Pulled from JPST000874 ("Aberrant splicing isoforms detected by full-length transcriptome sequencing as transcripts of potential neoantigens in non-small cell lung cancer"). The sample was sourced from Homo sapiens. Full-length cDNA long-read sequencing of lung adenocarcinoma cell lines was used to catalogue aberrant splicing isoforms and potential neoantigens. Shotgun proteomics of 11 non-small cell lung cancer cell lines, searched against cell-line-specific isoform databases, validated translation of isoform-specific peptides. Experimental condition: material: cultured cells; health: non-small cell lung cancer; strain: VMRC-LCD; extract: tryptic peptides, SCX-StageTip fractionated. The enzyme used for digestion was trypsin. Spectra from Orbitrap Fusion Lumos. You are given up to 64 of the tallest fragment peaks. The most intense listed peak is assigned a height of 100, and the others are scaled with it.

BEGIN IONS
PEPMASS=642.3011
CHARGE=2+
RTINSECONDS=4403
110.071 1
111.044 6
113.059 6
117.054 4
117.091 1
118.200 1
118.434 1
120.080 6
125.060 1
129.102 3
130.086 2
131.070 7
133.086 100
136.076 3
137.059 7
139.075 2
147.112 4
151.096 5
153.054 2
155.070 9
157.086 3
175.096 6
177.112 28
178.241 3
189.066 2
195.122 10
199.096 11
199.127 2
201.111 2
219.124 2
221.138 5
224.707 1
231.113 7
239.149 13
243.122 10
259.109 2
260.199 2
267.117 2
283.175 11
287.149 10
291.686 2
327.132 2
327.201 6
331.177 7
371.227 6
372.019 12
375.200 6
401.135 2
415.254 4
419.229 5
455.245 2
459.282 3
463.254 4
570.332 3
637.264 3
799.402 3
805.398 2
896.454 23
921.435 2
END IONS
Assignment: (-17.03)-QFEPNDFYLK (90%)
Modified residues: cyclisation to pyroglutamate on the N-terminus; Precursor error: +0.5 ppm; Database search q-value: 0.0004; Observed mass: 1282.588 Da; Order not shown by the fragments: Q1-F2, N5-D6, F7-Y8
Fragment annotation:
- immonium F, 120.080
- y1-18, 129.102
- y1-17, 130.086
- immonium Y, 136.076
- y1, 147.112
- a2, 231.113
- b2, 259.109
- y2, 260.199
- y4, 570.332
- y6, 799.402
- y7, 896.454